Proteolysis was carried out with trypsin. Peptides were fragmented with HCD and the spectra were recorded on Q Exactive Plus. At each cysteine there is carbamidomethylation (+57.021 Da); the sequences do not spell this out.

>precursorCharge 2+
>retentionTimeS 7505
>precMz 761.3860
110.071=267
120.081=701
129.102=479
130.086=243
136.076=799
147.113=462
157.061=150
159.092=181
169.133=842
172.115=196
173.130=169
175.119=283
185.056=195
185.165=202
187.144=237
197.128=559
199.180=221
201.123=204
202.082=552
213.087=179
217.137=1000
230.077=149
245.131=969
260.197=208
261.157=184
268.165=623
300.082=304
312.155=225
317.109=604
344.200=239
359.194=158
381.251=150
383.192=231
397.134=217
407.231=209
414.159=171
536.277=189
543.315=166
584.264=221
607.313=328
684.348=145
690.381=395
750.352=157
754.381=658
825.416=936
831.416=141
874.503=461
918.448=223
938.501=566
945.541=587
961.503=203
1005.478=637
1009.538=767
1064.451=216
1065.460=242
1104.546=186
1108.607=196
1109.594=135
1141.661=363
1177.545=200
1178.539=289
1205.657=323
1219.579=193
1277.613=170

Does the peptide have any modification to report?
Yes, the peptide bears oxidation on M12.

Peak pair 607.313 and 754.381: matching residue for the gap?
The spacing of 147.068 matches phenylalanine (F), whose residue mass is 147.068.

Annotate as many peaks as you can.
y7 (825.416) | y9 (1009.538) | imm. F (120.081) | y6 (754.381) | internal-PVA (268.165) | b3 (317.109) | y9-CH4SO (945.541) | y8 (938.501) | b2 (202.082) | y1-H2O (129.102) | y1 (147.113) | y8-CH4SO (874.503) | y6-CH4SO (690.381) | y11-CH4SO (1141.661) | y5 (607.313) | y11 (1205.657) | b3-NH3 (300.082) | y1-NH3 (130.086) | internal-DPVA (383.192) | internal-DPV (312.155) | b6 (584.264) | b4-NH3 (397.134) | y3 (407.231) | y2 (260.197) | y10 (1108.607) | b2-NH3 (185.056) | y4 (536.277) | b4 (414.159) | y5-CH4SO (543.315) | internal-PVAL (381.251)

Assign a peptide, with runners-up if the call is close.
SNDPVALAFAEM[Oxidation]LK
How sure: confident